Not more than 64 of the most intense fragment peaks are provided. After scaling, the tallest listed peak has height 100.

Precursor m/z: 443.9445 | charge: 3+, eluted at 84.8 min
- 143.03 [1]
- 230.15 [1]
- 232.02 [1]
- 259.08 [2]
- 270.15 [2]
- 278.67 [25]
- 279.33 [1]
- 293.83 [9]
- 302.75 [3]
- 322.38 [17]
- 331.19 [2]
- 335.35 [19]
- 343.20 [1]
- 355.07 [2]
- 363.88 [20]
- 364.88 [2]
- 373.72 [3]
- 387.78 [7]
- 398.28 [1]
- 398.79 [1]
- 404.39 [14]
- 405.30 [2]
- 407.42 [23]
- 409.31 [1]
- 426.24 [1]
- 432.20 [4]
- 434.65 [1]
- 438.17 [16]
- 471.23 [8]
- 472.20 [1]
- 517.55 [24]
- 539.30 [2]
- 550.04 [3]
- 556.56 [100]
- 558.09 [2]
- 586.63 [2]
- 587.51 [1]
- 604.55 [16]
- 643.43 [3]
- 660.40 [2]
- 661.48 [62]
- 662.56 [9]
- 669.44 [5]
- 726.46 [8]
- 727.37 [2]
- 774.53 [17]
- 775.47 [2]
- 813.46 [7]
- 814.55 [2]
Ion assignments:
556.56  y5
661.48  b4
278.67  y5^2+
517.55  b2
407.42  y8^2+
363.88  y7^2+
335.35  y6^2+
774.53  b5
604.55  b3
438.17  parent-H2O^3+
404.39  b1
662.56  b4 isotope
726.46  y7
813.46  y8
387.78  b5^2+
669.44  y6
643.43  b4-H2O
550.04  b8^2+
727.37  y7 isotope
539.30  y5-NH3
405.30  b1 isotope
775.47  b5 isotope
814.55  y8 isotope
Putative IDs: {"[TMTpro]-VISGILT[Dehydrated]QGR": "fairly high, 90%"}
Monoisotopic mass: 1328.8101 Da | Precursor mass error: +1.2 ppm | Bonds covered: 6 of 9 | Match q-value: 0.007 | From protein: Retinoschisin (Rs1, Q9Z1L4) | Location: 132-141 | Species: Mus musculus | Precursor neutral mass: 1328.812 Da | Order taken from the database: L6-Q8, G9-R10

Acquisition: Organism(s): Mus musculus. The sample: material: retina; mixed conditions: nine mouse strains at 4, 12 and 18 months, both sexes, plus pooled carrier channel. enzyme=trypsin. Instrument used: Orbitrap Eclipse. Fragmentation used: CID. Low-resolution MS/MS; allow 0.5 m/z on fragment masses.